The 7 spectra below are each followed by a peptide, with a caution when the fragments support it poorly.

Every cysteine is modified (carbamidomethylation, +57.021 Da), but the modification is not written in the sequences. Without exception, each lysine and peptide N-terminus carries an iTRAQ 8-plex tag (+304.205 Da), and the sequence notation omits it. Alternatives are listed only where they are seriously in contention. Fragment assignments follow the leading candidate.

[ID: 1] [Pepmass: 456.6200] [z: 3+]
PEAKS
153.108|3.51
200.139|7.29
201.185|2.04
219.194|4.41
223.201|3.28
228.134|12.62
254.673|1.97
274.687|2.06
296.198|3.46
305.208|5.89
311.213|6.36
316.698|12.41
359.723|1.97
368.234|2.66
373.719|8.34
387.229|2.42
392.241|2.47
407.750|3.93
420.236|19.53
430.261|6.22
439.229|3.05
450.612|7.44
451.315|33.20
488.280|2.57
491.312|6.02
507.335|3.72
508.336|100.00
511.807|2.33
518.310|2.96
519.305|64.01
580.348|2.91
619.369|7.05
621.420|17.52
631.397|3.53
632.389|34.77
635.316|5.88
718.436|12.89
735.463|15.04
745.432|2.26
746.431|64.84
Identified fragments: y2 (508.34); b4 (746.43); b2 (519.31); b3 (632.39); y1 (451.32); b1 (420.24); y3 (621.42); y4 (735.46); y4-NH3 (718.44); internal-LN (228.13); p-NH3+++ (450.61); internal-LN-CO (200.14); y3++ (311.21); a2 (491.31); whole tag (305.21); y4++ (368.23); a1 (392.24); y2++ (254.67); y4-NH3++ (359.72)
Proposed peptide: DVLNLGK as its M+1 isotope, secure

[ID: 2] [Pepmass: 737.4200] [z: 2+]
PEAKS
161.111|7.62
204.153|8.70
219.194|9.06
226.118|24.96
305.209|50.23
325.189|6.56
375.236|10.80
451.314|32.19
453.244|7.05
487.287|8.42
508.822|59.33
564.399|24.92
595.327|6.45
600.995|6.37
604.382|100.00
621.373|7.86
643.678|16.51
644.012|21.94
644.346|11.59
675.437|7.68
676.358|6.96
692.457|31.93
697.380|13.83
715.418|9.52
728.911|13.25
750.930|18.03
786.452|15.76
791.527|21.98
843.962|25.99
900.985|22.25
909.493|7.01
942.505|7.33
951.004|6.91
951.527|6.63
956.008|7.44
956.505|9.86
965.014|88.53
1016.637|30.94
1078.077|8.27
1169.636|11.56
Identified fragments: p-NH3++ (728.91); y3 (375.24); y9 (942.51)
Proposed peptide: NIAANPVN[Deamidated]ISR, outside chance; alternatively NIAAN[Deamidated]PVNISR, outside chance
The fragments leave the site open.

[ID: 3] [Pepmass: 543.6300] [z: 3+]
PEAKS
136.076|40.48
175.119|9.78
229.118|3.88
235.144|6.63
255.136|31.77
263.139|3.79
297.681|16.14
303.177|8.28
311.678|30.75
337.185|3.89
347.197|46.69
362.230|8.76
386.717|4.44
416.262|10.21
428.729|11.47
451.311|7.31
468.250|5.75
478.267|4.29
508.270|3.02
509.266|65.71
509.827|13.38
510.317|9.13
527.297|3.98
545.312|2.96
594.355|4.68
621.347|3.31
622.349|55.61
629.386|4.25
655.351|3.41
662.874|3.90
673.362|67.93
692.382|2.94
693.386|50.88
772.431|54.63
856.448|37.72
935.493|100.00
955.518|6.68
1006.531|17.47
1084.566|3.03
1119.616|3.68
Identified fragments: y7 (935.49); y5 (673.36); b2 (509.27); b3 (622.35); y6 (772.43); b4 (693.39); immonium Y (136.08); b5 (856.45); y8 (1006.53); y3 (416.26); y1 (175.12); b1 (362.23); y2 (303.18); b6 (955.52); internal-YV-CO (235.14); y7++ (468.25); a3 (594.36); y6++ (386.72); y4-NH3 (527.30); y5++ (337.19); internal-VE (229.12); internal-YV (263.14); y9 (1119.62); y5-H2O (655.35); b7 (1084.57)
Proposed peptide: GM[Oxidation]IAYVEQIQR as its M+1 isotope, secure

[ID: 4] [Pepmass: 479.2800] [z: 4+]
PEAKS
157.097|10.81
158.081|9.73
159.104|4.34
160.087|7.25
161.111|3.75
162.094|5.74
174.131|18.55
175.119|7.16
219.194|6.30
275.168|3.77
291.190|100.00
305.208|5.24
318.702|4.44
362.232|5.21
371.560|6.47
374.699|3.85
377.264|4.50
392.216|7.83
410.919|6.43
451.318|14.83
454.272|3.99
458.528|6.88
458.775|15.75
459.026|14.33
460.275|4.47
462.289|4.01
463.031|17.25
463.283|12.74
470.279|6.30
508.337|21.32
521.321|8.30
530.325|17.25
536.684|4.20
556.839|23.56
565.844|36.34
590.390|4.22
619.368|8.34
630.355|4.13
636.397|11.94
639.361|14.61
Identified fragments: b8++ (565.84); b8-H2O++ (556.84); y2 (508.34); p-CH4SO++++ (463.03); b7++ (530.33); y1 (451.32); b9++ (639.36); p-CH4SO++++ 13C (463.28); y3 (636.40); y3-NH3 (619.37); b7-H2O++ (521.32); y4++ (392.22); y3++ (318.70); b9-H2O++ (630.36)
Proposed peptide: RIDVIGTAM[Oxidation]QGK as its M+1 isotope, favoured

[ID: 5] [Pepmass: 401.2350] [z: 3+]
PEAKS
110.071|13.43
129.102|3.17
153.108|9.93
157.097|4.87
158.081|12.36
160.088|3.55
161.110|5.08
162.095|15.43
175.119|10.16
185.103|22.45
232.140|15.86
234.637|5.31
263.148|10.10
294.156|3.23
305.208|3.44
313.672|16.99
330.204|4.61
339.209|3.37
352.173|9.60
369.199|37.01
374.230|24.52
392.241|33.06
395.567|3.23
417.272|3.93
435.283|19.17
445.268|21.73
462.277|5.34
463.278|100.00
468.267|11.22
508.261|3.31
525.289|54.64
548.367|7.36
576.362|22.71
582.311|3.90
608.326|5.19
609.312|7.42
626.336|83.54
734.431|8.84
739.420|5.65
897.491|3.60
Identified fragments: b2 (463.28); y6 (626.34); y5 (525.29); y3 (369.20); b1 (392.24); b3 (576.36); y3++ (185.10); b2-H2O (445.27); a2 (435.28); y6++ (313.67); y2 (232.14); immonium H (110.07); y4 (468.27); y1 (175.12); y5++ (263.15); y3-NH3 (352.17); b5 (734.43); y6-NH3 (609.31); a3 (548.37); y7 (739.42); y4++ (234.64); y6-H2O (608.33); internal-GV (157.10); y5-NH3 (508.26); internal-GVH (294.16); internal-GV-CO (129.10)
Proposed peptide: SAITGVHGR, secure

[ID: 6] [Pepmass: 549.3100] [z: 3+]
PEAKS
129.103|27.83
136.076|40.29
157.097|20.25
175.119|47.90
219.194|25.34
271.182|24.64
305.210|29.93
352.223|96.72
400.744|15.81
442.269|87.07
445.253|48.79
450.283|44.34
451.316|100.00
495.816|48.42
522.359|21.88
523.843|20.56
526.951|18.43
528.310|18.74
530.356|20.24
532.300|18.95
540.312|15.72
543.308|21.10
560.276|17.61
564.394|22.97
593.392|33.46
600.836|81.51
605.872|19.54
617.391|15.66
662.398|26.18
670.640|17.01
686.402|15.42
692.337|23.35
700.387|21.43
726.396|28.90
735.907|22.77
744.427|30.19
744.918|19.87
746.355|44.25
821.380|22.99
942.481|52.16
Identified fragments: b3++ (352.22); b7++ (600.84); y8 (942.48); y4 (445.25); y1 (175.12); b5++ (450.28); y6 (746.36); whole tag (305.21); b10++ (735.91); b9++ (700.39); p-NH3+++ (543.31); y5 (560.28); b4++ (400.74); b3-NH3 (686.40)
Proposed peptide: RLEPVWDQAAR as its M+1 isotope, secure

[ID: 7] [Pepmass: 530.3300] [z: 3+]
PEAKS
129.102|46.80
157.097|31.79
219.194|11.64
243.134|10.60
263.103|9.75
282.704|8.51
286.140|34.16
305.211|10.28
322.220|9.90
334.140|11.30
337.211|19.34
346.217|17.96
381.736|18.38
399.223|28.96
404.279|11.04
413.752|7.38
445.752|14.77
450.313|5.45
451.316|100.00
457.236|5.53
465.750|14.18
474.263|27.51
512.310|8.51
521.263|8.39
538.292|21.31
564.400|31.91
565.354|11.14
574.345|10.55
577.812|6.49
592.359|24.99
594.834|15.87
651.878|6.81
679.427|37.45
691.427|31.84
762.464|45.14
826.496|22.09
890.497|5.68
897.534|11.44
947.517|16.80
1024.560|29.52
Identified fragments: y1 (451.32); b5 (762.46); y3 (679.43); y2 (564.40); b4 (691.43); b7 (1024.56); b3 (592.36); y4 (826.50); y5 (897.53); internal-AFD (334.14); b1 (404.28); b3-H2O (574.35); whole tag (305.21); internal-FD (263.10); y2++ (282.70); y4++ (413.75)
Proposed peptide: VSTVAFDIK as its M+1 isotope, secure

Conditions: The sample was obtained from Phaeodactylum tricornutum. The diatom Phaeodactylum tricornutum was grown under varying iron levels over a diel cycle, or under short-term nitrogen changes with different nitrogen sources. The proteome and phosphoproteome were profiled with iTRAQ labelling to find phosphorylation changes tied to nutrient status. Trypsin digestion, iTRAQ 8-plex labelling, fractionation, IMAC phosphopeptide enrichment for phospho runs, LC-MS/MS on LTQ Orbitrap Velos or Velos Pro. enzyme=trypsin. Instrument: LTQ Orbitrap Velos.